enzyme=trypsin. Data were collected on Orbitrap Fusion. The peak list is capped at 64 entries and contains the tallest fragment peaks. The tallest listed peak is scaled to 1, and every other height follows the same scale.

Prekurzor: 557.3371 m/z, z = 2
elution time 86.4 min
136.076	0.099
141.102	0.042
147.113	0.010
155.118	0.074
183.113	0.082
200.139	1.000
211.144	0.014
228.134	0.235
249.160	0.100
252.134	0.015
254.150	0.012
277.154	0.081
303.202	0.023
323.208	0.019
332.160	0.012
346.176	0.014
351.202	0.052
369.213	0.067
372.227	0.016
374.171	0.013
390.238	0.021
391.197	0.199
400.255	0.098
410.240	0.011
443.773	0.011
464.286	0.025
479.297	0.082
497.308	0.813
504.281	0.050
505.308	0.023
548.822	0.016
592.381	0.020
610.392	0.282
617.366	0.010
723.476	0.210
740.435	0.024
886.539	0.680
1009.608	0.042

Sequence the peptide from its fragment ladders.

Precursor m/z 557.3371, charge 2+, neutral mass 1112.660 Da.

Take water plus a proton (19.018) as the start and read the y series from the C-terminus:
y1 147.113: +128.095 = K
y? 303.202: +156.089 = tentatively R, or G + V, order unknown
y? 400.255: +97.053 = P
y? 497.308: +97.053 = P
y? 610.392: +113.084 = L/I
y? 723.476: +113.084 = L/I
y? 886.539: +163.063 = Y
Interval from the last y ion to the full peptide (MH+): 227.13 = tentatively A + R, or L/I + N, or Q + V, order unknown

b series, read from the N-terminus, beginning at a proton (1.007):
b2 228.134: +227.127 = tentatively A + R, or L/I + N, or Q + V, order unknown
b3 391.197: +163.063 = Y
b4 504.281: +113.084 = L/I
b5 617.366: +113.085 = L/I

The steps fix {227.127}YLLPP{156.089}K, where a mass stands for residues that they leave open. L stands for leucine or isoleucine, which have the same mass.

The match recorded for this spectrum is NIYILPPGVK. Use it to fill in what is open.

NI weighs 227.127, for the gap of 227.127.
GV weighs 156.090, for the gap of 156.089.
Total: 1112.659 Da calculated, 1112.660 Da from the precursor.

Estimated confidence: almost certain, 99%
Fragment assignments: 147.113 -> y1 | 303.202 -> y3 | 400.255 -> y4 | 497.308 -> y5 | 249.160 -> y5^2+ | 610.392 -> y6 | 723.476 -> y7 | 886.539 -> y8 | 443.773 -> y8^2+ | 228.134 -> b2 | 391.197 -> b3 | 504.281 -> b4 | 617.366 -> b5 | 374.171 -> b3-NH3 | 200.139 -> a2 | 548.822 -> precursor-NH3^2+ | 211.144 -> internal LP | 252.134 -> internal PPG | 254.150 -> internal PGV | 277.154 -> internal IY | 351.202 -> internal PPGV | 390.238 -> internal IYI | 136.076 -> Imm-Y